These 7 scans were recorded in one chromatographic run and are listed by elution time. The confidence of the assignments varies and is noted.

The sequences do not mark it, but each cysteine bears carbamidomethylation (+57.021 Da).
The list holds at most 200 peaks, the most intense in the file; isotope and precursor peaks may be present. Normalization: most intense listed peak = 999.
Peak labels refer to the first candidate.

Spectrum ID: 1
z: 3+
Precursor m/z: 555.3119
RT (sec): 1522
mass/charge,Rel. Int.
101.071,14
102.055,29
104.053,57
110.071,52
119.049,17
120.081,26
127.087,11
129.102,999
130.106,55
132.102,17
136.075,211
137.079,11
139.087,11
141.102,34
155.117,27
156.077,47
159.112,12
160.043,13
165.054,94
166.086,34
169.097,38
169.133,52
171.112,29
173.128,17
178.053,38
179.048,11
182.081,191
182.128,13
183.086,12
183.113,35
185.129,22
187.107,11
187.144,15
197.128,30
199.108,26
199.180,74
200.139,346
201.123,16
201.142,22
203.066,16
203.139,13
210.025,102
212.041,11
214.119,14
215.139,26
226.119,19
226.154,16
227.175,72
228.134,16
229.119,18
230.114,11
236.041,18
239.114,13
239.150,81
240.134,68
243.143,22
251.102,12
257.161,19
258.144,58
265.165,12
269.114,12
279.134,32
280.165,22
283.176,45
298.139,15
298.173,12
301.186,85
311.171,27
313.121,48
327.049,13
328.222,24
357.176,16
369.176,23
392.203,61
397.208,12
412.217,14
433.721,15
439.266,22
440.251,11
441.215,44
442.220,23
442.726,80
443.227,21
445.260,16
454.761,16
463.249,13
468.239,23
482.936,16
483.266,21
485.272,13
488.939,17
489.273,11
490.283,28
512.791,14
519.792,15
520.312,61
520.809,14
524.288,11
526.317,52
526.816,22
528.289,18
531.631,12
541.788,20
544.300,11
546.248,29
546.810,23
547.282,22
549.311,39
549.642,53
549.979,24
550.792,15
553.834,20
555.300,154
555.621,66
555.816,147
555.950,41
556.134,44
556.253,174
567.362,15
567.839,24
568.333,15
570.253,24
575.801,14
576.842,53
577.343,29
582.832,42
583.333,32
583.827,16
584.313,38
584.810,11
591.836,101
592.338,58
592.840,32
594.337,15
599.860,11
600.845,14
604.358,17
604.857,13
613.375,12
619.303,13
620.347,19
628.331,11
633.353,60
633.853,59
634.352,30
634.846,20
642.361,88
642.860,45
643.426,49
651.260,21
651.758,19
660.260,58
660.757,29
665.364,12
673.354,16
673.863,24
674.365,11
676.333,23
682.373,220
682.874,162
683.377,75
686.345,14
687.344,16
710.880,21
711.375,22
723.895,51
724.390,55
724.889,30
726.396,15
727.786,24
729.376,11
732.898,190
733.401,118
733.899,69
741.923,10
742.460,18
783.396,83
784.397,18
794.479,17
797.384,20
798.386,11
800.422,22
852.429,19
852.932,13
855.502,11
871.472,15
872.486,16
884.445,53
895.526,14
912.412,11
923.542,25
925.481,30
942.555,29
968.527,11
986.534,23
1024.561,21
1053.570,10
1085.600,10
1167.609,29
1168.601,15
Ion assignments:
200.139 → b2
682.373 → y11^2
136.075 → imm(Y)
182.081 → y1
732.898 → y12^2
682.874 → y11^2 iso1
733.401 → y12^2 iso1
301.186 → b3
683.377 → y11^2 iso2
733.899 → y12^2 iso2
104.053 → imm(M)
724.390 → y12-NH3^2
549.642 → precursor-NH3^3
723.895 → y12-H2O^2
313.121 → y2
283.176 → b3-H2O
441.215 → y3
549.311 → precursor-H2O^3
584.313 → y9^2
183.113 → b2-NH3
724.889 → y12-NH3^2 iso1
925.481 → y7
102.055 → imm(E)
1167.609 → y9
311.171 → int. PVN
549.979 → precursor-NH3^3 iso1
673.863 → y11-NH3^2
570.253 → y4
442.220 → y3 iso1
201.142 → b2 iso1
280.165 → int. TPV-H2O
439.266 → int. PVNK
797.384 → y6
357.176 → int. NIE
567.362 → int. PVNKK
412.217 → int. TPVN
575.801 → y9-NH3^2
182.128 → b2-H2O
485.272 → int. KNIE
463.249 → y7^2
183.086 → y1 iso1
531.631 → y13^3
298.173 → int. TPV
584.810 → y9^2 iso1
798.386 → y6 iso1
137.079 → imm(Y) iso1
674.365 → y11-NH3^2 iso1
741.923 → b13^2
1053.570 → y8
Assignment: AKTPVNKKNIEKMY [near certain]

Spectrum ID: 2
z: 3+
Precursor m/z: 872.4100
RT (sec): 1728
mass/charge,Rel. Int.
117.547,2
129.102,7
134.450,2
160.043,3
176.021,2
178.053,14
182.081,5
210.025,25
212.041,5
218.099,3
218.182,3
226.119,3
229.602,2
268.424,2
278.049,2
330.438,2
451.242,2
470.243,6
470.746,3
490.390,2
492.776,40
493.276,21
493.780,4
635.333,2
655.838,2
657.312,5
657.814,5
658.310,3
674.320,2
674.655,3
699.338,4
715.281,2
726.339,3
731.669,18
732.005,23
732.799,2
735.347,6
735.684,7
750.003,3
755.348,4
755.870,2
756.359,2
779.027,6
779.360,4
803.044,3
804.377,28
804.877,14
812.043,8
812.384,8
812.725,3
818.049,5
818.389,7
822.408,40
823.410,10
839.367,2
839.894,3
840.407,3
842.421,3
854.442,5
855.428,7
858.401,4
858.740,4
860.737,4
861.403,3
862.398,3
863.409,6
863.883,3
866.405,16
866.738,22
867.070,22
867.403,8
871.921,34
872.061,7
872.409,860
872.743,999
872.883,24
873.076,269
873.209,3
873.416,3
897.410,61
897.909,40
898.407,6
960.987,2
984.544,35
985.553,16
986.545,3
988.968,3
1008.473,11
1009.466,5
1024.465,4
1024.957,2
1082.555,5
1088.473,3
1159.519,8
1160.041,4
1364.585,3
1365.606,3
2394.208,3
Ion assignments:
872.743 → precursor^3 iso1
872.409 → precursor^3
873.076 → precursor^3 iso2
897.410 → b19^2
897.909 → b19^2 iso1
822.408 → y8
804.377 → b17^2
867.070 → precursor-H2O^3 iso2
866.738 → precursor-H2O^3 iso1
866.405 → precursor-H2O^3
804.877 → b17^2 iso1
1008.473 → y10
823.410 → y8 iso1
867.403 → precursor-H2O^3 iso3
1159.519 → b25-NH3^2
898.407 → b19^2 iso2
470.243 → b10^2
182.081 → y1
1024.465 → y21^2
839.894 → b18^2
873.416 → precursor^3 iso3
1088.473 → b23-NH3^2
226.119 → b3
988.968 → y20^2
1364.585 → y14
470.746 → b10^2 iso1
Assignment: GPAGERAGSRPQSPSGDADARGDAAVY [very likely]

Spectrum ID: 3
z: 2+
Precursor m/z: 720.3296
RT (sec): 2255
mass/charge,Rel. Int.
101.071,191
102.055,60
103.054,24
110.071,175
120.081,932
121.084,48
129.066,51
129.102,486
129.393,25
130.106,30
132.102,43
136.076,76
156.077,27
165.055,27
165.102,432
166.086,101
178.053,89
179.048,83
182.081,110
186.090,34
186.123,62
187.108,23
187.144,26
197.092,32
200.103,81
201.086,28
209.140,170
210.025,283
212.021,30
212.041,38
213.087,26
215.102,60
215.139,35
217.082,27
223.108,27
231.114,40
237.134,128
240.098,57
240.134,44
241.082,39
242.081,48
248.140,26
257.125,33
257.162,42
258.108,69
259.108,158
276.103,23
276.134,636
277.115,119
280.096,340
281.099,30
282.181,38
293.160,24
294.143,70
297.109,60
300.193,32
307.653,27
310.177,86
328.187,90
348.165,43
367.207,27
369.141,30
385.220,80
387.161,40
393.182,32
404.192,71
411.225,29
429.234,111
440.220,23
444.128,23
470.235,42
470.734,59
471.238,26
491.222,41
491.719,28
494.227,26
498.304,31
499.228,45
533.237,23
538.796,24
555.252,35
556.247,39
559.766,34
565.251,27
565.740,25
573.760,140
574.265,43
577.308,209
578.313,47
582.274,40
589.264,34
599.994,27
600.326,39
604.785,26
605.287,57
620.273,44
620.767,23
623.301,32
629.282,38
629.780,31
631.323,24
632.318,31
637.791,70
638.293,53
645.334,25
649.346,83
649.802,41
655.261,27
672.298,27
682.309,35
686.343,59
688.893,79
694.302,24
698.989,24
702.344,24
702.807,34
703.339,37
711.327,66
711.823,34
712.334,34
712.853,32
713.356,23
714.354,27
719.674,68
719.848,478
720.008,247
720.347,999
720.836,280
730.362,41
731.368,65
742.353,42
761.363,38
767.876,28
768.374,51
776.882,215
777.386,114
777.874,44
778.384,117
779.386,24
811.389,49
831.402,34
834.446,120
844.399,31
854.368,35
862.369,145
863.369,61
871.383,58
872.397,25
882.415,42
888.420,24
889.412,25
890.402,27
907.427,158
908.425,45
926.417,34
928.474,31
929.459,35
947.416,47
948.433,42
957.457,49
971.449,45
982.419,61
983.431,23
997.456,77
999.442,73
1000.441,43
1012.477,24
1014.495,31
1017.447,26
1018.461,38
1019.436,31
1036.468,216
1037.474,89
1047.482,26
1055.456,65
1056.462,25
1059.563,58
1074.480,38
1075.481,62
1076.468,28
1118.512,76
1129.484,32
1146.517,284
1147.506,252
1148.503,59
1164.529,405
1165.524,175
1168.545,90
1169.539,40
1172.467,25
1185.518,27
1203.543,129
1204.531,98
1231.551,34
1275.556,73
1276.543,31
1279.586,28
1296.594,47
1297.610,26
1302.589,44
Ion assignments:
120.081 → imm(F)
276.134 → b2
1164.529 → y9
1146.517 → b9
1147.506 → y9-NH3
1036.468 → y8
101.071 → imm(Q)
1165.524 → y9 iso1
259.108 → b2-NH3
907.427 → y7
573.760 → b9^2
277.115 → y2-NH3
778.384 → y6
166.086 → y1
1037.474 → y8 iso1
649.346 → y5
1275.556 → y10-NH3
404.192 → b3
294.143 → y2
637.791 → b10^2
711.327 → precursor-H2O^2
1075.481 → b8
102.055 → imm(E)
1148.503 → y9-NH3 iso1
638.293 → b10^2 iso1
121.084 → imm(F) iso1
947.416 → b7
908.425 → y7 iso1
574.265 → b9^2 iso1
761.363 → y6-NH3
1018.461 → y8-H2O
629.282 → b10-NH3^2
711.823 → precursor-H2O^2 iso1
1129.484 → b9-NH3
1019.436 → y8-NH3
629.780 → b10-NH3^2 iso1
632.318 → y5-NH3
565.251 → b9-NH3^2
890.402 → y7-NH3
248.140 → a2
1047.482 → a8
889.412 → y7-H2O
779.386 → y6 iso1
533.237 → b4
Assignment: FQQEEERQAQF [near certain]

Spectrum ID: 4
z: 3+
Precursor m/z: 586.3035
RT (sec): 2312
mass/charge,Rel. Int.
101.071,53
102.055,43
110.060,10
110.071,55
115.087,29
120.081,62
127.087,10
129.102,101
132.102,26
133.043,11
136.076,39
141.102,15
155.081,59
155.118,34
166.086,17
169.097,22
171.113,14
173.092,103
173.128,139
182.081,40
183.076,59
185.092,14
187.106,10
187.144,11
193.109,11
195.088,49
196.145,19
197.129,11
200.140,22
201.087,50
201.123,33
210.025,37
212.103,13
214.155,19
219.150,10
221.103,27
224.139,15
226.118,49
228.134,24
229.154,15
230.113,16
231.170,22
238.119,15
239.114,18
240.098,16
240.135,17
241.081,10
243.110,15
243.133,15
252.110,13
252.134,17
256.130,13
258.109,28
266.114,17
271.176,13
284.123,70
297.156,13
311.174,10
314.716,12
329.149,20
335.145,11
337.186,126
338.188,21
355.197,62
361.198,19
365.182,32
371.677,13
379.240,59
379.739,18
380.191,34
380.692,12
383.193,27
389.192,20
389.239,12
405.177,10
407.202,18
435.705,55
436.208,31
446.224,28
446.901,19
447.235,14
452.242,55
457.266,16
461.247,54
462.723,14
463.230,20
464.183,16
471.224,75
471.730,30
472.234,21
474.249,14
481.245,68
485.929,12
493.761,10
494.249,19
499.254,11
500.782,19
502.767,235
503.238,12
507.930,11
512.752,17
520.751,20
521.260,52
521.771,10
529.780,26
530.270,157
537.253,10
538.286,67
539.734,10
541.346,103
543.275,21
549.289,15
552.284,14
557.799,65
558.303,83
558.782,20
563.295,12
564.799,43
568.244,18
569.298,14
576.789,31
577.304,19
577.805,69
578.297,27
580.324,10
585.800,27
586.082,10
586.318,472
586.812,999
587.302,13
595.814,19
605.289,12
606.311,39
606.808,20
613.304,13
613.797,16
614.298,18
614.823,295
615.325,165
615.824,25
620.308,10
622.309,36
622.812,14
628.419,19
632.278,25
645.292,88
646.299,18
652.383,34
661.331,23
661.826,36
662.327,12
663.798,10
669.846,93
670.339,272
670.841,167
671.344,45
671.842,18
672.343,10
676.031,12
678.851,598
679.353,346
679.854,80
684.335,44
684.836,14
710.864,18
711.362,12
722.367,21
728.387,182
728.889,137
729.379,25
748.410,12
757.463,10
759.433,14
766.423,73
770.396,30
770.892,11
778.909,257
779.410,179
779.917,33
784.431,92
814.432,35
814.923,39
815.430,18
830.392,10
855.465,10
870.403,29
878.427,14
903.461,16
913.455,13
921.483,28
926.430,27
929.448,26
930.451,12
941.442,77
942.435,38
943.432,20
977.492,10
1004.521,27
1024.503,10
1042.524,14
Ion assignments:
678.851 → y11^2
679.353 → y11^2 iso1
614.823 → y10^2
670.339 → y11-NH3^2
778.909 → y13^2
728.387 → y12^2
779.410 → y13^2 iso1
670.841 → y11-NH3^2 iso1
615.325 → y10^2 iso1
728.889 → y12^2 iso1
173.092 → a2
669.846 → y11-H2O^2
558.303 → y9^2 iso1
679.854 → y11^2 iso2
284.123 → b3-H2O
557.799 → y9^2
183.076 → b2-H2O
379.240 → y6^2
101.071 → imm(Q)
201.087 → b2
671.344 → y11-NH3^2 iso2
102.055 → a1
606.311 → y10-NH3^2
814.432 → y14^2
779.917 → y13^2 iso2
770.396 → y13-NH3^2
383.193 → b4-H2O
132.102 → y1
615.824 → y10^2 iso2
606.808 → y10-NH3^2 iso1
500.782 → y8^2
628.419 → y5
671.842 → y11-NH3^2 iso3
379.739 → y6^2 iso1
549.289 → y9-NH3^2
485.929 → y12^3
314.716 → y5^2
770.892 → y13-NH3^2 iso1
855.465 → y7-NH3
757.463 → y6
Assignment: EATVQNNQDERRALL [near certain]

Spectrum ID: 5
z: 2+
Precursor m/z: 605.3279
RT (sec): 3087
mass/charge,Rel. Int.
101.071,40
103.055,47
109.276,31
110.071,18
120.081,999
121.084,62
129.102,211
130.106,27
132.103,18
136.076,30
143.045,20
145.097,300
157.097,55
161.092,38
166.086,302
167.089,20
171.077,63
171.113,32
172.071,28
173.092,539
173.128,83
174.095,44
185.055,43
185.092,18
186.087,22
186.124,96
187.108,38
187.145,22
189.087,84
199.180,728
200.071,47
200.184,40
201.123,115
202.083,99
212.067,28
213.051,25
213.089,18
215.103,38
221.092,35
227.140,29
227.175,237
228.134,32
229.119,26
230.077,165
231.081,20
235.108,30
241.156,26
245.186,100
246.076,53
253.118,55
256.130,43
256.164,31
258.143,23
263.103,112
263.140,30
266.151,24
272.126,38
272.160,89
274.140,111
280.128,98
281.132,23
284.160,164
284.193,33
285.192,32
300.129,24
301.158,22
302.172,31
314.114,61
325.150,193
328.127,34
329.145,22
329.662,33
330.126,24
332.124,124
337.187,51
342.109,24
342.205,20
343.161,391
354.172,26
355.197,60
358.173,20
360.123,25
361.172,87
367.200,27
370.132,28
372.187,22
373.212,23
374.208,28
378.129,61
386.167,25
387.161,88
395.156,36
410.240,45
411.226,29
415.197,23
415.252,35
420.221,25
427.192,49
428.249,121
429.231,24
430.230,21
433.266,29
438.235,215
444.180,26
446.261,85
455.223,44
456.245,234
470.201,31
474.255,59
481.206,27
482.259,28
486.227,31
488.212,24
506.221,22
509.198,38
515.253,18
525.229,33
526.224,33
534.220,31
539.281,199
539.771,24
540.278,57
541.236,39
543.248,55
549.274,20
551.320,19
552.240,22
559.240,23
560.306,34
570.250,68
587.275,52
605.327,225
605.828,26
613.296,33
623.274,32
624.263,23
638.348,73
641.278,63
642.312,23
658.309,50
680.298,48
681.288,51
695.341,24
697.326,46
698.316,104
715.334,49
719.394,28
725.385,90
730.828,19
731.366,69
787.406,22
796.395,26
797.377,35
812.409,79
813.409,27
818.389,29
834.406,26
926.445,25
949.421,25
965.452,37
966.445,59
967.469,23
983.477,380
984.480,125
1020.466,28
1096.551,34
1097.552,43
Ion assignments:
120.081 → imm(F)
199.180 → a2
983.477 → y10
166.086 → y1
227.175 → b2
605.327 → precursor^2
539.281 → y5
984.480 → y10 iso1
274.140 → int. SSV
725.385 → y7
812.409 → y8
638.348 → y6
121.084 → imm(F) iso1
966.445 → y10-NH3
540.278 → y11-NH3^2
253.118 → y2
455.223 → y9-NH3^2
256.130 → int. SSV-H2O
1097.552 → y11 iso1
200.184 → a2 iso1
1096.551 → y11
284.193 → b3
285.192 → int. VGK
235.108 → y2-H2O
482.259 → y4
813.409 → y8 iso1
605.828 → precursor^2 iso1
926.445 → y9
539.771 → y11-H2O^2
372.187 → int. IGNS
167.089 → y1 iso1
Assignment: IIGNSSVGKTSF [likely]; LIGNSSVGKTSF [long shot]
Mass alone cannot separate the I and L versions.

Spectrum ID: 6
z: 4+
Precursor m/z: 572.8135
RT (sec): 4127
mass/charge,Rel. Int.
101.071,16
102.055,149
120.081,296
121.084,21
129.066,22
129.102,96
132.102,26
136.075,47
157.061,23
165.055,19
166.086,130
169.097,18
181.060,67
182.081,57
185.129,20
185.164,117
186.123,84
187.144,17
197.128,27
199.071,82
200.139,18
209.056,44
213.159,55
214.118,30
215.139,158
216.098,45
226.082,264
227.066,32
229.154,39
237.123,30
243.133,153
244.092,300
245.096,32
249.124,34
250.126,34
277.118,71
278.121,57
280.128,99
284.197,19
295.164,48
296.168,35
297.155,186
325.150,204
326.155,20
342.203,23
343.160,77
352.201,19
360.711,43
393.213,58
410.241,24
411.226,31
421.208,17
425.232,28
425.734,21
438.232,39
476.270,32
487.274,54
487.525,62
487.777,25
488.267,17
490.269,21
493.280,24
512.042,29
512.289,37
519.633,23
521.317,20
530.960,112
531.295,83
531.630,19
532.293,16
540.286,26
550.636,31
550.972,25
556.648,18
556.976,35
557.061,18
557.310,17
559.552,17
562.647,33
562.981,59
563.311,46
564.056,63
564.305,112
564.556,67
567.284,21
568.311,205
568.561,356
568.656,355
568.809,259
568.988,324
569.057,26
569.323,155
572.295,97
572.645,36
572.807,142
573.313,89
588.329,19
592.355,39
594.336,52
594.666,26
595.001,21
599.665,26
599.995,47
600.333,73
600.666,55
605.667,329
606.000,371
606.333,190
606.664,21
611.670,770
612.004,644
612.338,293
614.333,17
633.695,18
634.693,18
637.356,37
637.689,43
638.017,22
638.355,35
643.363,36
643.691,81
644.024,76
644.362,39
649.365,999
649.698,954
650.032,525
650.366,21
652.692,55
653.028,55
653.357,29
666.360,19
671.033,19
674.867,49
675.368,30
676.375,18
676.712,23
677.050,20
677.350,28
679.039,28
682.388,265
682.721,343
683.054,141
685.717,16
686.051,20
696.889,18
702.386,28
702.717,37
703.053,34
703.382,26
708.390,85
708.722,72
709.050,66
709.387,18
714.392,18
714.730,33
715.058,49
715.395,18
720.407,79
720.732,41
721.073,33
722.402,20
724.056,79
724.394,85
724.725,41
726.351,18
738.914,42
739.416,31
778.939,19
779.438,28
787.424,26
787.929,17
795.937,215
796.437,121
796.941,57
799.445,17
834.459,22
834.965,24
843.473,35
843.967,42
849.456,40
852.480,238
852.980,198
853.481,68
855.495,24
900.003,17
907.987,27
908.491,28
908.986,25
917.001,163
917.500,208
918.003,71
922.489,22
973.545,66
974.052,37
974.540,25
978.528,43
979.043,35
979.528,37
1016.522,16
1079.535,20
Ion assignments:
649.365 → y16^3
649.698 → y16^3 iso1
611.670 → y15^3
612.004 → y15^3 iso1
650.032 → y16^3 iso2
568.561 → precursor-NH3^4
568.656 → y14^3
682.721 → y17^3 iso1
568.988 → y14^3 iso1
244.092 → b2
120.081 → imm(F)
612.338 → y15^3 iso2
682.388 → y17^3
226.082 → b2-H2O
568.809 → precursor-NH3^4 iso1
852.480 → y14^2
795.937 → y13^2
917.500 → y15^2 iso1
568.311 → precursor-H2O^4
325.150 → b3-H2O
852.980 → y14^2 iso1
917.001 → y15^2
215.139 → int. IT
569.323 → y14^3 iso2
243.133 → int. LE
102.055 → a1
683.054 → y17^3 iso2
166.086 → y1
796.437 → y13^2 iso1
185.164 → int. VL-CO
530.960 → y13^3
708.390 → b18^3
186.123 → int. NV-CO
531.295 → y13^3 iso1
720.407 → y6
343.160 → b3
708.722 → b18^3 iso1
918.003 → y15^2 iso2
853.481 → y14^2 iso2
973.545 → y16^2
709.050 → b18^3 iso2
487.525 → y16^4 iso1
796.941 → y13^2 iso2
213.159 → int. VL
487.274 → y16^4
674.867 → y11^2
216.098 → a2
360.711 → y6^2
843.967 → y14-NH3^2
738.914 → y12^2
849.456 → y7
592.355 → y5
438.232 → b4-H2O
974.052 → y16^2 iso1
512.289 → y17^4 iso1
843.473 → y14-H2O^2
227.066 → b2-NH3
245.096 → b2 iso1
739.416 → y12^2 iso1
214.118 → int. NV
675.368 → y11^2 iso1
237.123 → y2
512.042 → y17^4
425.232 → y7^2
197.128 → int. IT-H2O
569.057 → precursor-NH3^4 iso2
787.424 → y13-NH3^2
487.777 → y16^4 iso2
342.203 → int. VLE
922.489 → b8-H2O
121.084 → imm(F) iso1
650.366 → y16^3 iso3
425.734 → y7^2 iso1
326.155 → b3-H2O iso1
521.317 → y4
531.630 → y13^3 iso2
666.360 → y11-NH3^2
352.201 → y6-NH3^2
200.139 → int. KA
709.387 → b18^3 iso3
787.929 → y13-NH3^2 iso1
187.144 → int. IT-CO
101.071 → imm(Q)
Assignment: ENVLEINKRITEEQARKAF [near certain]

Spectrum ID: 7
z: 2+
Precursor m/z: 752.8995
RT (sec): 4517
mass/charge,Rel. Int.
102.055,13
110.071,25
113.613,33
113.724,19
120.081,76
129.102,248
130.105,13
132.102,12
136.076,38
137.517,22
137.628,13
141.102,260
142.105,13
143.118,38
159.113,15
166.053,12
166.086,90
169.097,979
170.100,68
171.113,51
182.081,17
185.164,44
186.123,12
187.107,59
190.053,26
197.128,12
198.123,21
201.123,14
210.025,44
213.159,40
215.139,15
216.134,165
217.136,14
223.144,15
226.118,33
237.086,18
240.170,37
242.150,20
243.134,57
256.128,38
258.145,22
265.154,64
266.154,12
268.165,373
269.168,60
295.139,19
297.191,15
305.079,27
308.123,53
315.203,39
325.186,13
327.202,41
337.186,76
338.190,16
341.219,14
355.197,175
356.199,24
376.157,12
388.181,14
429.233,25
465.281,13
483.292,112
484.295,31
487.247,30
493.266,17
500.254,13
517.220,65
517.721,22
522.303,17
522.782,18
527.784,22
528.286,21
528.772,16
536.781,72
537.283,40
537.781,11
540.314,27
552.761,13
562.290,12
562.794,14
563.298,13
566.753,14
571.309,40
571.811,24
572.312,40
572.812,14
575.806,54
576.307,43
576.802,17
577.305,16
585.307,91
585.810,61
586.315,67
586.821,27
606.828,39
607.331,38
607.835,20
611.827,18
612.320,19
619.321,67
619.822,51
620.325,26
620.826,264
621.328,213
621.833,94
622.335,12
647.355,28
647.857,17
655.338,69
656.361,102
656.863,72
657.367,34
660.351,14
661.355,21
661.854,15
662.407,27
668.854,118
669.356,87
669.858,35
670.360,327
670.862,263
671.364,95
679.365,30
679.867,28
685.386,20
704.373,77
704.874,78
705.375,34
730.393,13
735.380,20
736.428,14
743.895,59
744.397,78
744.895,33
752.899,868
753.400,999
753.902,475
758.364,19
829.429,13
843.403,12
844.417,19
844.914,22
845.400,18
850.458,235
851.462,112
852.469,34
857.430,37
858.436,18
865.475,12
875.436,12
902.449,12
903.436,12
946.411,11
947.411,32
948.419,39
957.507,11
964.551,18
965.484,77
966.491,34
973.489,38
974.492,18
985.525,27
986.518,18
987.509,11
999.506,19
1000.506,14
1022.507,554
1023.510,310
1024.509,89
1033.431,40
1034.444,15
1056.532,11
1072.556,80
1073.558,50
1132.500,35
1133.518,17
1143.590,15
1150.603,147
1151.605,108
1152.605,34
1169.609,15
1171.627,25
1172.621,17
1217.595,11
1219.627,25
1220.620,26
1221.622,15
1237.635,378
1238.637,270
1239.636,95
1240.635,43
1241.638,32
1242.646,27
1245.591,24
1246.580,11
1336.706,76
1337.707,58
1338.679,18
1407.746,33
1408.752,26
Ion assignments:
753.400 → precursor^2 iso1
169.097 → b2
752.899 → precursor^2
1022.507 → y10
753.902 → precursor^2 iso2
1237.635 → y12
268.165 → b3
670.360 → b14^2
1023.510 → y10 iso1
1238.637 → y12 iso1
620.826 → b13^2
670.862 → b14^2 iso1
141.102 → a2
850.458 → y8
621.328 → b13^2 iso1
355.197 → b4
216.134 → int. SK
1150.603 → y11
668.854 → y13^2
483.292 → b5
851.462 → y8 iso1
1151.605 → y11 iso1
671.364 → b14^2 iso2
1239.636 → y12 iso2
621.833 → b13^2 iso2
585.307 → b12^2
166.086 → y1
1024.509 → y10 iso2
669.356 → y13^2 iso1
744.397 → precursor-H2O^2 iso1
704.874 → y14^2 iso1
704.373 → y14^2
965.484 → y9
337.186 → b4-H2O
120.081 → imm(F)
1336.706 → y13
655.338 → b7
170.100 → b2 iso1
586.315 → b12^2 iso2
619.321 → y12^2
265.154 → y2
585.810 → b12^2 iso1
269.168 → b3 iso1
743.895 → precursor-H2O^2
187.107 → int. VS
1337.707 → y13 iso1
575.806 → y11^2
619.822 → y12^2 iso1
171.113 → int. AV
576.307 → y11^2 iso1
1240.635 → y12 iso3
327.202 → a4
315.203 → int. VSK
143.118 → int. AV-CO
240.170 → a3
669.858 → y13^2 iso2
852.469 → y8 iso2
705.375 → y14^2 iso2
1152.605 → y11 iso2
966.491 → y9 iso1
744.895 → precursor-H2O^2 iso2
1407.746 → y14
484.295 → b5 iso1
540.314 → b6
586.821 → b12^2 iso3
1220.620 → y12-H2O iso1
1408.752 → y14 iso1
620.325 → y12^2 iso2
1219.627 → y12-H2O
356.199 → b4 iso1
258.145 → int. AVS
661.355 → b14-H2O^2
198.123 → int. SK-H2O
242.150 → int. GLA
999.506 → b10
611.827 → b13-H2O^2
522.303 → b6-H2O
338.190 → b4-H2O iso1
297.191 → int. VSK-H2O
1221.622 → y12-H2O iso2
1169.609 → b12
661.854 → b14-H2O^2 iso1
159.113 → int. VS-CO
341.219 → int. GLAV
217.136 → int. SK iso1
388.181 → int. SKGD
1000.506 → b10 iso1
465.281 → b5-H2O
500.254 → b10^2
142.105 → a2 iso1
843.403 → b9
186.123 → int. KG
266.154 → y2 iso1
622.335 → b13^2 iso3
1056.532 → b11
Assignment: PAVSKGDGMRGLAVF [near certain]

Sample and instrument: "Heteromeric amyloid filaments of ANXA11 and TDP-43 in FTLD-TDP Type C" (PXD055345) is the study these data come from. Sample organism: Homo sapiens. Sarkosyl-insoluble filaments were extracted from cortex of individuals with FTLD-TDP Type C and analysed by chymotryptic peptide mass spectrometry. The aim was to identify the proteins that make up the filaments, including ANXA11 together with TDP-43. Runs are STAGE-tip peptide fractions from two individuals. Sample details: material: prefrontal cortex, sarkosyl-insoluble filament extract; clinical group: FTLD-TDP type C; extract: sarkosyl-insoluble, chymotrypsin digest; fraction: 1. Cleavage enzyme: chymotrypsin. MS/MS on Q Exactive Plus, fragmentation by HCD.